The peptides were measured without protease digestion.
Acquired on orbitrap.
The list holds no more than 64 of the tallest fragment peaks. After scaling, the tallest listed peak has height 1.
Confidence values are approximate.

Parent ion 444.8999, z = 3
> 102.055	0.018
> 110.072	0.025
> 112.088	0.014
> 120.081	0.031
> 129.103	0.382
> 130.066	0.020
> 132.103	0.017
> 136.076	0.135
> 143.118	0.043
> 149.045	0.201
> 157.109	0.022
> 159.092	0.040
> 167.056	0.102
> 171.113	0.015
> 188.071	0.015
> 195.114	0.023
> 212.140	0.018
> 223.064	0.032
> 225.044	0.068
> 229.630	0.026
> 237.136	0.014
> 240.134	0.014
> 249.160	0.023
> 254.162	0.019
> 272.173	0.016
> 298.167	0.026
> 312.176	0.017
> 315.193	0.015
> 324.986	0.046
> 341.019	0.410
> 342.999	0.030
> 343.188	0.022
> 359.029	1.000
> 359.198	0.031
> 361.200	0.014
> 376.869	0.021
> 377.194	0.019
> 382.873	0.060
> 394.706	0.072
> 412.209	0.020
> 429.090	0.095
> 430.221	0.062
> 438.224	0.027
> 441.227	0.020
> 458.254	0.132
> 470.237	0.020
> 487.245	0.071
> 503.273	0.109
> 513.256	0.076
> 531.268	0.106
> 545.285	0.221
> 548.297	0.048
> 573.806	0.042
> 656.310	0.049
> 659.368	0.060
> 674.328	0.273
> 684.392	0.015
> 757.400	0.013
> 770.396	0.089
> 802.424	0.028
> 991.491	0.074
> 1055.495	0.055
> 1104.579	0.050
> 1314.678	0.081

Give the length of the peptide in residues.
10 residues.

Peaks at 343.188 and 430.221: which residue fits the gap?
The spacing of 87.033 matches serine (S), whose residue mass is 87.032.

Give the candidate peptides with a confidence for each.
RWSTKESPRW
Probability: 99%

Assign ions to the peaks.
361.20 -> y2; 458.25 -> y3; 229.63 -> y3++; 545.29 -> y4; 674.33 -> y5; 802.42 -> y6; 343.19 -> b2; 430.22 -> b3; 531.27 -> b4; 659.37 -> b5; 394.71 -> b6++; 438.22 -> b7++; 441.23 -> y3-NH3; 487.25 -> y8-NH3++; 412.21 -> b3-H2O; 513.26 -> b4-H2O; 770.40 -> b6-H2O; 315.19 -> a2; 503.27 -> a4; 470.24 -> int(ESPR); 102.06 -> immonium E; 112.09 -> immonium R-NH3; 159.09 -> immonium W

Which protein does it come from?
Low-density lipoprotein receptor-related protein 12 (LRP12, Q9Y561), residues 4 to 13.

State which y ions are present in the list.
y2, y3, y4, y5 and y6.

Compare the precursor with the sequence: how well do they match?
The deviation from the calculated m/z of 444.8984 is +3.3 ppm.

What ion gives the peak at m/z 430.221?
It is b3 at m/z 430.221: the first 3 residues (RWS), charge 1+.